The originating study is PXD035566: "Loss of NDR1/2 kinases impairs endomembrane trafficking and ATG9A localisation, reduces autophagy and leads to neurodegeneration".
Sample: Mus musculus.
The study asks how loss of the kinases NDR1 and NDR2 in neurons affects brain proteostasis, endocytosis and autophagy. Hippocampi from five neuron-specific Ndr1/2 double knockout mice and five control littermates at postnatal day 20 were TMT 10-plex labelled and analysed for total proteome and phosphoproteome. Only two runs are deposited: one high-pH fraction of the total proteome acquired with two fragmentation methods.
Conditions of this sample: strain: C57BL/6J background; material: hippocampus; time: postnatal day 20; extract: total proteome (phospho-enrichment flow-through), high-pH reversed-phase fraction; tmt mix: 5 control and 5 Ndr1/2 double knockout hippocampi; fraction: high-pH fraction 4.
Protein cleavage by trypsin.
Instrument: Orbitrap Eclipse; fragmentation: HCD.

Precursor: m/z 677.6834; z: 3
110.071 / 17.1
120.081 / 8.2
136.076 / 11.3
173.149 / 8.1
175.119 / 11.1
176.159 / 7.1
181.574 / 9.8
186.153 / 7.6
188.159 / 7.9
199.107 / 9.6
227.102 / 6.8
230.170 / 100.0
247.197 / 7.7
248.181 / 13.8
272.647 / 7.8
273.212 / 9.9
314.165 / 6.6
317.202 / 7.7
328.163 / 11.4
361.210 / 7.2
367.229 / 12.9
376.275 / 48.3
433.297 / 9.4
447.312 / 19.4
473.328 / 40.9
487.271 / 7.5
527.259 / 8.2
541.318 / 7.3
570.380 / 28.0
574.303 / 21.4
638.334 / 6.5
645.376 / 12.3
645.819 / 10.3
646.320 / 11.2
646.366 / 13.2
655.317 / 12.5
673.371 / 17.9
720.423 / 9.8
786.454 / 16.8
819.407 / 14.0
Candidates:
- [TMT6plex]-HC[Carbamidomethyl]QLSETPESWAK[TMT6plex], probability 0.99
Modifications: a TMT 6/10/11-plex tag on the N-terminus, carbamidomethylation on C2 and a TMT 6/10/11-plex tag on K13
Monoisotopic mass: 2030.0297 Da
Precursor mass error: -0.7 ppm
Matched intensity: 41%
Bonds covered: 7 of 12
Source protein: Nuclear pore complex protein Nup98-Nup96 (Nup98, Q6PFD9)
Measured neutral mass: 2030.028 Da
Order not shown by the fragments: L4-E9
Fragment annotation:
110.071 / 17.1 imm H
120.081 / 8.2 unassigned
136.076 / 11.3 unassigned
173.149 / 8.1 unassigned
175.119 / 11.1 unassigned
176.159 / 7.1 unassigned
181.574 / 9.8 unassigned
186.153 / 7.6 unassigned
188.159 / 7.9 unassigned
199.107 / 9.6 unassigned
227.102 / 6.8 unassigned
230.170 / 100.0 whole tag
247.197 / 7.7 unassigned
248.181 / 13.8 unassigned
272.647 / 7.8 unassigned
273.212 / 9.9 unassigned
314.165 / 6.6 unassigned
317.202 / 7.7 y3^2
328.163 / 11.4 b3^2
361.210 / 7.2 unassigned
367.229 / 12.9 b1
376.275 / 48.3 y1
433.297 / 9.4 unassigned
447.312 / 19.4 y2
473.328 / 40.9 unassigned
487.271 / 7.5 unassigned
527.259 / 8.2 b2
541.318 / 7.3 unassigned
570.380 / 28.0 unassigned
574.303 / 21.4 unassigned
638.334 / 6.5 unassigned
645.376 / 12.3 unassigned
645.819 / 10.3 unassigned
646.320 / 11.2 unassigned
646.366 / 13.2 unassigned
655.317 / 12.5 b3
673.371 / 17.9 unassigned
720.423 / 9.8 y4
786.454 / 16.8 unassigned
819.407 / 14.0 unassigned